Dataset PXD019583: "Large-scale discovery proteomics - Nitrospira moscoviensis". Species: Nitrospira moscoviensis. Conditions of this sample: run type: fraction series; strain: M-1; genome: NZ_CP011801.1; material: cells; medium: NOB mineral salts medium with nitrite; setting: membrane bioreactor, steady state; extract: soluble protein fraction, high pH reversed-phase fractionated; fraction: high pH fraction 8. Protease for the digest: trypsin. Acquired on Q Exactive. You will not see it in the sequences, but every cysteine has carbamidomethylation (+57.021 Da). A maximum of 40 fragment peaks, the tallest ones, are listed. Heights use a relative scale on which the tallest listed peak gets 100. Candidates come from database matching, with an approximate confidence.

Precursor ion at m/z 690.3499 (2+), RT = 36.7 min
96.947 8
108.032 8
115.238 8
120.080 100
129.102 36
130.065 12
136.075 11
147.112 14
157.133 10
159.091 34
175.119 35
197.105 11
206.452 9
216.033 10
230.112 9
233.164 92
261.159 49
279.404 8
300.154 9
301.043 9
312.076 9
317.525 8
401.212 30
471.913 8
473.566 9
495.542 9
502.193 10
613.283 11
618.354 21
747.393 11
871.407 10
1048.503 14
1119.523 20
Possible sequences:
1) FLADWETQNKK (0.99)
Modified residues: none | Molecular formula: C63H94N16O19 | Monoisotopic mass: 1378.6881 Da | Precursor error: -2.1 ppm | Cleavages seen: 5 of 10 | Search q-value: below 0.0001
Peak labels: 120.080 is imm. F, 129.102 is y1-H2O, 147.112 is y1, 159.091 is imm. W, 230.112 is int(TQ), 233.164 is a2, 261.159 is b2, 300.154 is int(LAD), 502.193 is int(ADWE), 618.354 is y5, 747.393 is y6, 1048.503 is y8, 1119.523 is y9